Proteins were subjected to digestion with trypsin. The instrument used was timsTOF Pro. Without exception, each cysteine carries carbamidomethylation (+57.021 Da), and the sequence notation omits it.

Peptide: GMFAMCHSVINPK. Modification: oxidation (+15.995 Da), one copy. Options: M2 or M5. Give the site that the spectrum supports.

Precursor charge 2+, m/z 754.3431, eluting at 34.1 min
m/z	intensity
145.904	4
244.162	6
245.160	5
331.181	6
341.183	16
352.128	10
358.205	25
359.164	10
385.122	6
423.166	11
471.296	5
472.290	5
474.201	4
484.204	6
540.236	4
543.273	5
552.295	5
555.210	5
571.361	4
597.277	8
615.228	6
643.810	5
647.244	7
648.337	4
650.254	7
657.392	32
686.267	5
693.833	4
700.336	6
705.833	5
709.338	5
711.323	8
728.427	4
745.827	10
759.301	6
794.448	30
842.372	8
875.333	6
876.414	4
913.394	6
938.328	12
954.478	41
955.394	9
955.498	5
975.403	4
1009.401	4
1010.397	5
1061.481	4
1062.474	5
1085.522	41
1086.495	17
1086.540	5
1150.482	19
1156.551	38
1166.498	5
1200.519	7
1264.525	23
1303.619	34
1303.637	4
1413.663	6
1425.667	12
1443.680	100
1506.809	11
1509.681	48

M2 carries the modification: GM(ox)FAMCHSVINPK. The ions b4 at 423.166, y9 at 1085.522 and y10 at 1156.551 fit M2 and not M5.

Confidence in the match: 0.99
Marked peaks: y2 244.162; y3-NH3 341.183; b3 352.128; y3 358.205; b4 423.166; y4 471.296; y9++ 543.273; y11-NH3++ 643.810; y6 657.392; prec-NH3++ 745.827; y7 794.448; b8 938.328; y8 954.478; y9 1085.522; b10 1150.482; y10 1156.551; b11-CH4SO 1200.519; b11 1264.525; y11 1303.637